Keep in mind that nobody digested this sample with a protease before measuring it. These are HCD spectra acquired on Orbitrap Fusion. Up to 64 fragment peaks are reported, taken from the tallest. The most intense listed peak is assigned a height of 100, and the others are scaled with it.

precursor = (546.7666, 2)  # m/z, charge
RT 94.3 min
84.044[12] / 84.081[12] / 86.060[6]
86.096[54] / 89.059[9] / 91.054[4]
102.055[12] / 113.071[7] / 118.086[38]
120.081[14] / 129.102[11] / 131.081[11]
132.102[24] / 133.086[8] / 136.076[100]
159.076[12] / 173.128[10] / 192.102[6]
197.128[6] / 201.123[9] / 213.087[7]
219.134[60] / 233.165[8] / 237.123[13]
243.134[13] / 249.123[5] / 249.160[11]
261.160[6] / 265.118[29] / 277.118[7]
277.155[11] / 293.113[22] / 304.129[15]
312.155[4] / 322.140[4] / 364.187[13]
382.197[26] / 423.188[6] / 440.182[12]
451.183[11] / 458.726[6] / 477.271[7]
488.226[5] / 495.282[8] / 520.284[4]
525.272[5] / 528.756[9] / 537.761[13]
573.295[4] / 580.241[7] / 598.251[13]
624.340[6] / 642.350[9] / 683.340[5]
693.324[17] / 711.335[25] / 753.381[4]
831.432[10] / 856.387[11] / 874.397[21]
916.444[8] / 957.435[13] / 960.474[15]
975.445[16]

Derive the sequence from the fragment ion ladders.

Precursor (2+) at m/z 546.7666: neutral mass 1091.519 Da.

We read the y series from the C-terminus, starting from water plus a proton (19.018):
y1 118.086: +99.068 = V
y2 219.134: +101.048 = T
y3 382.197: +163.063 = Y
y4 495.282: +113.085 = L/I
y5 642.350: +147.068 = F
Subtracting the last y ion from MH+: 450.18 = a stretch of undetermined residues

Beginning at a proton (1.007), read the b ions from the N-terminus:
b2 159.076: +158.069 = a gap that may be A + S, or G + T (this step gives no order)
b3 322.140: +163.064 = Y
b4 451.183: +129.043 = E
b5 598.251: +147.068 = F
b6 711.335: +113.084 = L/I
b7 874.397: +163.062 = Y
b8 975.445: +101.048 = T
From: last b ion; to: whole peptide (MH+ - H2O); difference: 99.07 = V

Partial sequence: (158.069 Da)YEFLYTV. L stands for leucine or isoleucine, which have the same mass.

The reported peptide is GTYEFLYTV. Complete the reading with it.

158.069 = GT (calculated 158.069)
Whole peptide: calculated 1091.518 Da, measured 1091.519.

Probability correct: 0.99
Fragment annotation:
  136.08 imm(Y)
  219.13 y2
  86.10 imm(L/I)
  118.09 y1
  265.12 internal-TY
  382.20 y3
  711.34 b6
  293.11 internal-YE
  874.40 b7
  693.32 b6-H2O
  975.45 b8
  304.13 b3-H2O
  120.08 imm(F)
  237.12 internal-TY-CO
  598.25 b5
  957.44 b8-H2O
  537.76 p-H2O++
  364.19 y3-H2O
  440.18 internal-YEF
  84.04 imm(E-H2O)
  102.06 imm(E)
  159.08 b2
  856.39 b7-H2O
  131.08 a2
  249.16 internal-LY-CO
  451.18 b4
  277.16 internal-LY
  642.35 y5
  201.12 y2-H2O
  916.44 y7-H2O
  495.28 y4
  233.17 internal-FL-CO
  580.24 b5-H2O
  477.27 y4-H2O
  277.12 internal-EF
  624.34 y5-H2O
  261.16 internal-FL
  423.19 a4
  683.34 a6
  249.12 internal-EF-CO
  525.27 internal-FLYT
  753.38 y6-H2O
  322.14 b3